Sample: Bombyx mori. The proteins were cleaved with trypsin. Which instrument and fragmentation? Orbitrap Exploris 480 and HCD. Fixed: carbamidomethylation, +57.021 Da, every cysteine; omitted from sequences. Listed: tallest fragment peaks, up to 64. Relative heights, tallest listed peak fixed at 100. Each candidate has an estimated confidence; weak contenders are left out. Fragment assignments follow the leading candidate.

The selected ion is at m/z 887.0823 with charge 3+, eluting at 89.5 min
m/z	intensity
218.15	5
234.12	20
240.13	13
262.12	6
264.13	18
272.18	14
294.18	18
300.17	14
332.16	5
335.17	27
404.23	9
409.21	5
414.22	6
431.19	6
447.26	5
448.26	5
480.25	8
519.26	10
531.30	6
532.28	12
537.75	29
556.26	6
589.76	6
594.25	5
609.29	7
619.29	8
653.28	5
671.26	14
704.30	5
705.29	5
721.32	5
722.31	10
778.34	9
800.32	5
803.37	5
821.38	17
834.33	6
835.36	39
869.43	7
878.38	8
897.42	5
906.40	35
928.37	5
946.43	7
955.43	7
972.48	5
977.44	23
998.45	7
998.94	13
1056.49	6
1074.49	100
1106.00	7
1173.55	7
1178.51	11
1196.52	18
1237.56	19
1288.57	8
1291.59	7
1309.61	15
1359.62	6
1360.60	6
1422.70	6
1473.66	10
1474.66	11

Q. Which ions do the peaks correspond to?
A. 1074.49 (y11); 835.36 (y8); 906.40 (y9); 537.75 (y11 2+); 977.44 (y10); 1237.56 (y12); 1196.52 (b13); 821.38 (b8); 1309.61 (b14); 240.13 (int PAA); 1178.51 (b13-H2O); 722.31 (b7); 519.26 (y4); 778.34 (y7); 404.23 (y3); 619.29 (y12 2+); 1291.59 (b14-H2O); 1422.70 (b15); 1056.49 (y11-H2O); 431.19 (b5); 704.30 (b7-H2O); 803.37 (b8-H2O); 218.15 (y2); 721.32 (y6); 705.29 (b7-NH3); 447.26 (int GLLY); 332.16 (int YPA); 594.25 (b6)

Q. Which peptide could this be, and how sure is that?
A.
- TGGSQYQVGSSSGLLYPAAGGSDDWAK (99%)

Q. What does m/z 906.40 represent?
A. The ion at m/z 906.40 is y9, corresponding to the last 9 residues (AGGSDDWAK), charge 1+.

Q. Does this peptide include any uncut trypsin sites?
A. No missed cleavages.